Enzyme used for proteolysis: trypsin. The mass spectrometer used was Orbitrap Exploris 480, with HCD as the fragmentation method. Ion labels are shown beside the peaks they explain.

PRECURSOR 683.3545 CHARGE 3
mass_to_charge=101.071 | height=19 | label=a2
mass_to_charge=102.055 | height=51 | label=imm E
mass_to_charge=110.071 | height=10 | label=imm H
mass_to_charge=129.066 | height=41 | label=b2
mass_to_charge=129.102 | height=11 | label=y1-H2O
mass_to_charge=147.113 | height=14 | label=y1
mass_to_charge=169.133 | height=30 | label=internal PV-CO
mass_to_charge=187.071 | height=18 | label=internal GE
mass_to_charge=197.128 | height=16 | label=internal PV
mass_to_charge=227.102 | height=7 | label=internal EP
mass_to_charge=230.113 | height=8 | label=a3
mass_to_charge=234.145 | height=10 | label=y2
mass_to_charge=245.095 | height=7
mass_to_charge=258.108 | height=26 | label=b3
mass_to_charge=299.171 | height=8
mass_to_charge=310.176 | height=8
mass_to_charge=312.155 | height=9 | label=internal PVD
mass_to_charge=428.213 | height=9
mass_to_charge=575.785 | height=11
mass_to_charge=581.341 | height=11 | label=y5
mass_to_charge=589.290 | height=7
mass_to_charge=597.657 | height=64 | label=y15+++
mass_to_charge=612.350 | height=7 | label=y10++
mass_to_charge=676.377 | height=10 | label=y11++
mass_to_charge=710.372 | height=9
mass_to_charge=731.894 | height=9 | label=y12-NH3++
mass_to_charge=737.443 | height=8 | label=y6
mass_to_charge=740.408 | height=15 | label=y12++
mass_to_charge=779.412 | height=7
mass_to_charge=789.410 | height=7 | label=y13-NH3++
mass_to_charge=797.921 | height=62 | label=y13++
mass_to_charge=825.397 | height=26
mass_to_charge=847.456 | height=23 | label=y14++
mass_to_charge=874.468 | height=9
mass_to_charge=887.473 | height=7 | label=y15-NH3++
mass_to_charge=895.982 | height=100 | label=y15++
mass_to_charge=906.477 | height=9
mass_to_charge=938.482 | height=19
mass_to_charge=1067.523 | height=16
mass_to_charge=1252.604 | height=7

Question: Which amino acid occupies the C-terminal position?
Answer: K = lysine.

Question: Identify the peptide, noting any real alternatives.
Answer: AGEPVDQQMELLRPHLSK (firm)
Likely co-fragmented peptide: LGQEIDGETYLK (2+), giving 299.17 b3, 428.21 b4, 710.37 y6, 825.40 y7, 938.48 y8, 1067.52 y9, 1252.60 y11